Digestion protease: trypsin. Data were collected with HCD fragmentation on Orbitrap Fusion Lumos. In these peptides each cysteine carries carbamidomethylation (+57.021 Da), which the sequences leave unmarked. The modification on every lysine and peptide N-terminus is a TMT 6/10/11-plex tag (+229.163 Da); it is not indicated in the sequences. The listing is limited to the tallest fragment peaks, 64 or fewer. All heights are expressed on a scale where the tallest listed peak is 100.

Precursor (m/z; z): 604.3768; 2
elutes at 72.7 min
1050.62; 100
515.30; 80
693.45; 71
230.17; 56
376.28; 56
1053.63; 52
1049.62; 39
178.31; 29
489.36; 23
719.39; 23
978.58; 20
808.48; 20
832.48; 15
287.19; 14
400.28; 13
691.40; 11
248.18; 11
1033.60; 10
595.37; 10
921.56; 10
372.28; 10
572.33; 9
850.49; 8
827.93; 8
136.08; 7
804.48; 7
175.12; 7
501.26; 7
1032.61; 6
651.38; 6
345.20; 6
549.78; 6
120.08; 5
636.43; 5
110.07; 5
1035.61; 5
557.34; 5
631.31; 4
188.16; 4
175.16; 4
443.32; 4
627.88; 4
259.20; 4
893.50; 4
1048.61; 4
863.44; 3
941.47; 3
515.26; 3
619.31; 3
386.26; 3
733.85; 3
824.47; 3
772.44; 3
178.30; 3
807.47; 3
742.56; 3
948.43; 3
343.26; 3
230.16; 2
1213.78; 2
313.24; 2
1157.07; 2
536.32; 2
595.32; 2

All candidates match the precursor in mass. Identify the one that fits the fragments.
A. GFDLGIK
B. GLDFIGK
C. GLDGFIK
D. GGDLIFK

C = GLDGFIK.

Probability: 0.99
Peaks accounted for:
mz,ion
120.08,F immonium
230.17,intact tag
259.20,a1
287.19,b1
372.28,a2
376.28,y1
400.28,b2
489.36,y2
515.30,b3
572.33,b4
595.37,prec-H2O++
636.43,y3
691.40,a5
693.45,y4
719.39,b5
804.48,a6
808.48,y5
832.48,b6
921.56,y6